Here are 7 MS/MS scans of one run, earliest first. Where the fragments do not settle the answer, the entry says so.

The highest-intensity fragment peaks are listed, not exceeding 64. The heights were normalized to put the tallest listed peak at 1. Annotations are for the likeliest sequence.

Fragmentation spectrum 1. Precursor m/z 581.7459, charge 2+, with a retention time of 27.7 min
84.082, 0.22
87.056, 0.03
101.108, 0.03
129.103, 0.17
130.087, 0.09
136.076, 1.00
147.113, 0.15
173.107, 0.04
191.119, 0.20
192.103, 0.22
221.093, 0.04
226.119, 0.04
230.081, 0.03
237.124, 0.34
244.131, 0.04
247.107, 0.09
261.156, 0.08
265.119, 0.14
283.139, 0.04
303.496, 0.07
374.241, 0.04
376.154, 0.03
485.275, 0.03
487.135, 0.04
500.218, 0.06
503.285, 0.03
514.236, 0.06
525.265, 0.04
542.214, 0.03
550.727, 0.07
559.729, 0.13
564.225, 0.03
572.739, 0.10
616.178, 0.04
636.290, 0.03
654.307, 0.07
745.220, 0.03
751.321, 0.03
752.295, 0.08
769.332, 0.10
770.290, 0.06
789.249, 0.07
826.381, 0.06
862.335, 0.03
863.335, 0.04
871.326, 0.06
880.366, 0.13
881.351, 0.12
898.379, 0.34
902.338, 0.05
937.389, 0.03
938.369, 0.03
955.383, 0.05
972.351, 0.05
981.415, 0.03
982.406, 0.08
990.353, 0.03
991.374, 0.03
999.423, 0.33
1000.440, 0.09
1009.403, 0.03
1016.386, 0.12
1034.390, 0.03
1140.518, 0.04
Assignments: y1 (147.113) | y2 (261.156) | y3 (374.241) | y4 (503.285) | y5 (654.307) | y6 (769.332) | y7 (898.379) | y8 (999.423) | y8(2+) (500.218) | b2 (265.119) | b6 (789.249) | b7 (902.338) | b8 (1016.386) | y1-H2O (129.103) | y1-NH3 (130.087) | y2-NH3 (244.131) | y4-H2O (485.275) | y5-H2O (636.290) | y6-H2O (751.321) | y7-H2O (880.366) | y7-NH3 (881.351) | y8-H2O (981.415) | y8-NH3 (982.406) | b2-H2O (247.107) | b3-H2O (376.154) | a2 (237.124) | p-H2O(2+) (572.739) | imm K-NH3 (84.082) | imm N (87.056) | imm K (101.108) | imm Y (136.076)
ID: YTEDEELNK + a sodium ion in place of a proton (+21.982 Da) (site open) (0.90)

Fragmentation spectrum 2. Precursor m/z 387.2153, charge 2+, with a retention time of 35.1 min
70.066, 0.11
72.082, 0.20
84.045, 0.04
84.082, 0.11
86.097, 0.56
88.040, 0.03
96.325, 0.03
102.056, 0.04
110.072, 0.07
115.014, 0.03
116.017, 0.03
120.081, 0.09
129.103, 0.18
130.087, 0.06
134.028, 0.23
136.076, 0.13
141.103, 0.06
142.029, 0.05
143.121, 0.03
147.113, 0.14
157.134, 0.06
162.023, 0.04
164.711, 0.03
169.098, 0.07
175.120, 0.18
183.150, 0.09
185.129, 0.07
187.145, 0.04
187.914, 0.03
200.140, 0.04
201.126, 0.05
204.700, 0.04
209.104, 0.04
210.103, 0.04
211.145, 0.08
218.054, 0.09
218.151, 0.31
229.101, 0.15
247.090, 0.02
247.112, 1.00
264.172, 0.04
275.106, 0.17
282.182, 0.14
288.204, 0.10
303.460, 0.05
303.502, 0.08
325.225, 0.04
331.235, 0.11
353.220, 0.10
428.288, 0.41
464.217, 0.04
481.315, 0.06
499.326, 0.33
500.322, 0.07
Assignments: y1 (147.113) | y2 (218.151) | y3 (331.235) | y4 (428.288) | y5 (499.326) | b2 (275.106) | y1-H2O (129.103) | y1-NH3 (130.087) | y2-H2O (200.140) | y2-NH3 (201.126) | a1 (134.028) | a2 (247.112) | int. AP-CO (141.103) | int. LA-CO (157.134) | int. AP (169.098) | int. PL-CO (183.150) | int. LA (185.129) | int. PL (211.145) | int. LAP (282.182) | int. APLA (353.220) | imm P (70.066) | imm K-NH3 (84.082) | imm L/I (86.097)
ID: C[+58.0055]LAPLAK (0.90)

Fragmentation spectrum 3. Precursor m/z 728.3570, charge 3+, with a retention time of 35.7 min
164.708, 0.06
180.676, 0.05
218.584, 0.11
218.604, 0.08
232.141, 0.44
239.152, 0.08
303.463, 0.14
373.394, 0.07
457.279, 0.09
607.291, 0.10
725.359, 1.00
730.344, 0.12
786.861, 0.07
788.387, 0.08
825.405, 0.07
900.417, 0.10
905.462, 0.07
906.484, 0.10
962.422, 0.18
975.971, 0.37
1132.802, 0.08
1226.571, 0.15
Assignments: y2 (232.141) | y5 (607.291) | y8 (962.422) | y13(2+) (786.861) | b6 (725.359) | b13(2+) (788.387) | b16(2+) (975.971) | b2-NH3 (239.152)
ID: VRQPEDPLERPEEPYDGR selected as M+1 (0.90)

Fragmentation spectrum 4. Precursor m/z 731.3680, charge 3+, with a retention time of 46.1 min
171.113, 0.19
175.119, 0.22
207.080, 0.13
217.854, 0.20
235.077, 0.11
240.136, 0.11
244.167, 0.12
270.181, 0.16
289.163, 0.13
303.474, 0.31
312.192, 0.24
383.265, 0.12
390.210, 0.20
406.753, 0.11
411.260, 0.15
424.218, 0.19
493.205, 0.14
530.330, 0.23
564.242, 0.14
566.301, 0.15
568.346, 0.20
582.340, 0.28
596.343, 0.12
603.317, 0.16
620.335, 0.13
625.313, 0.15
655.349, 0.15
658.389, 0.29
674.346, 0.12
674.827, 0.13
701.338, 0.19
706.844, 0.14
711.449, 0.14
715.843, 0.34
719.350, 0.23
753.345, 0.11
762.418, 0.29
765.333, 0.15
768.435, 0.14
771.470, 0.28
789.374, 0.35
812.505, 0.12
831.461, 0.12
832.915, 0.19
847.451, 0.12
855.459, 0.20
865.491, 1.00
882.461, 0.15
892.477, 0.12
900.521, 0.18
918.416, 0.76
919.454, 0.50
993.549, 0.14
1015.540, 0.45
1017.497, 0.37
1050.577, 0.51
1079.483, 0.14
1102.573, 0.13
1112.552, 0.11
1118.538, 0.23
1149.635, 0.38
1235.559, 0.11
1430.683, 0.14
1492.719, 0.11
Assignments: y1 (175.119) | y6 (674.346) | y7 (789.374) | y8 (918.416) | y9 (1017.497) | y10 (1118.538) | y14 (1430.683) | y14(2+) (715.843) | b3 (240.136) | b5 (424.218) | b7 (566.301) | b9 (762.418) | y14-H2O(2+) (706.844)
ID: AAPAP[+15.9949]AAPVPGGTTVEDDEALAR (0.30)

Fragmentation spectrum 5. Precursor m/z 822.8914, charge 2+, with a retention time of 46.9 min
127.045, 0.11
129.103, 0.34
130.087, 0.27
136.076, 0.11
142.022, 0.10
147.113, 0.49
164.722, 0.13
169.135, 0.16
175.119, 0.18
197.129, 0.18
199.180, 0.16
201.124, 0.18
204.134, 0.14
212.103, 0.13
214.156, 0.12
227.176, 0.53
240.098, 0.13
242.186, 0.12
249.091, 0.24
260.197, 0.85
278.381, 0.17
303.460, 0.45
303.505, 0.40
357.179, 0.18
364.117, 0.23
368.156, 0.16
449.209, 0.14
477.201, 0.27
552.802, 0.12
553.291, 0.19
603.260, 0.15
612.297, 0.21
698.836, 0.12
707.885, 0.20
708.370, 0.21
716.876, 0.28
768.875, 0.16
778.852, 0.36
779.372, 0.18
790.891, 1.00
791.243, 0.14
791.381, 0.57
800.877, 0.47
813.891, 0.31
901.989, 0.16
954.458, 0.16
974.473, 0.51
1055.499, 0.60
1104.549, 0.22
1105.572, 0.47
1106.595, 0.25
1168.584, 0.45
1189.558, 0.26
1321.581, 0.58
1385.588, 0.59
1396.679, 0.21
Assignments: y1 (147.113) | y2 (260.197) | y6 (612.297) | y9 (954.458) | y10 (1055.499) | y11 (1168.584) | b2 (249.091) | b3 (364.117) | b4 (477.201) | b13 (1385.588) | y1-H2O (129.103) | y1-NH3 (130.087) | y2-H2O (242.186) | b13-CH4SO (1321.581) | a4 (449.209) | p-CH4SO(2+) (790.891) | p-H2O(2+) (813.891)
ID: M[+15.9949]TDIITNEVSGADLK with a sodium ion in place of a proton (+21.982 Da) (unlocalised) (0.90)

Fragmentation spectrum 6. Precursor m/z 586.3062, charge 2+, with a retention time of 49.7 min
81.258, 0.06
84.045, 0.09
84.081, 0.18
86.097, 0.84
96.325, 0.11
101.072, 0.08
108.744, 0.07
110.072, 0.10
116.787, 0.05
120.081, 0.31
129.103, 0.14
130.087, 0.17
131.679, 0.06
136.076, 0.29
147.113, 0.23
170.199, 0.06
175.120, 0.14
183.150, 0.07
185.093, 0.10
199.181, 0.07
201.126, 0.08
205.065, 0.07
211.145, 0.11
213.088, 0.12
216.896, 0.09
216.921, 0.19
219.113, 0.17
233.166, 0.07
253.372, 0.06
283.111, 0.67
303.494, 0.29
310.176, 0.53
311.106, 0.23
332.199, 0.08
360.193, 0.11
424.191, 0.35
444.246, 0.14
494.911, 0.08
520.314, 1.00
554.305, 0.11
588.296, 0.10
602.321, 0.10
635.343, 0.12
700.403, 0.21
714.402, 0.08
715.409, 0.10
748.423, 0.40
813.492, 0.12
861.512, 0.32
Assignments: y1 (147.113) | y2 (310.176) | y4 (520.314) | y5 (635.343) | y6 (748.423) | y7 (861.512) | b2 (311.106) | b3 (424.191) | y1-H2O (129.103) | y1-NH3 (130.087) | b3-CH4SO (360.193) | a2 (283.111) | p-CH4SO(2+) (554.305) | int. PI-CO (183.150) | int. DP-CO (185.093) | int. PI (211.145) | int. DP (213.088) | imm K-NH3 (84.081) | imm L/I (86.097) | imm Y (136.076)
ID: M[+15.9949]YILDPIYK (0.99)

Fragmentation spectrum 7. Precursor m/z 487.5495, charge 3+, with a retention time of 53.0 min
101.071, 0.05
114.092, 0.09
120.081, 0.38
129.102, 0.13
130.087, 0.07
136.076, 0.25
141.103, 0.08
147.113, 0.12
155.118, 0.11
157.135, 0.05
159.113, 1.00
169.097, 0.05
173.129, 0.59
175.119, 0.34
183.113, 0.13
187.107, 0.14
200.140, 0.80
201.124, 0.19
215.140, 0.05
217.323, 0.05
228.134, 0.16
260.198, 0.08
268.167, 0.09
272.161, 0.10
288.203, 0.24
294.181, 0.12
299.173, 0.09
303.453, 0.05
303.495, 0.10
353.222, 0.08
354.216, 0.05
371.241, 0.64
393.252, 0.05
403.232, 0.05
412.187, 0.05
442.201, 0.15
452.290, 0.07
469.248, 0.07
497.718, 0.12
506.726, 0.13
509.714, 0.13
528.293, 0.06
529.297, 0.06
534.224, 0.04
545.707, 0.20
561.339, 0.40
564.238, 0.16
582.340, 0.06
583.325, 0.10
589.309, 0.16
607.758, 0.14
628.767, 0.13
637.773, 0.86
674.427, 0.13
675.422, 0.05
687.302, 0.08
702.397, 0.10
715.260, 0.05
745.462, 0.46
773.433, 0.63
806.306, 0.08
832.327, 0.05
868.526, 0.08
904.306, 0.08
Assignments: y1 (175.119) | y3 (371.241) | y5 (583.325) | y8(2+) (506.726) | y9(2+) (564.238) | y10(2+) (637.773) | y11(2+) (687.302) | b2 (187.107) | b6 (715.260) | y3-NH3 (354.216) | y4-NH3 (469.248) | y8-H2O(2+) (497.718) | y10-H2O(2+) (628.767) | b2-H2O (169.097) | a2 (159.113) | imm F (120.081) | imm Y (136.076)
ID: SVFDEVYPDPVR and a calcium ion in place of two protons (+37.947 Da), position not fixed by the fragments (0.90)

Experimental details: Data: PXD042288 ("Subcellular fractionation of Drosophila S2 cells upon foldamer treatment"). The biological material was derived from Drosophila melanogaster. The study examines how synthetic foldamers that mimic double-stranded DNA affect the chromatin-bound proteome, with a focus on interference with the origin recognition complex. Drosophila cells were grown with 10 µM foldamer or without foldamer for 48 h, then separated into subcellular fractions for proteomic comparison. Experimental condition: material: cultured cells; medium: Schneider's Drosophila medium; time: 48 h. Protease for the digest: trypsin. Fragmentation was carried out by HCD, with Q Exactive HF as the instrument.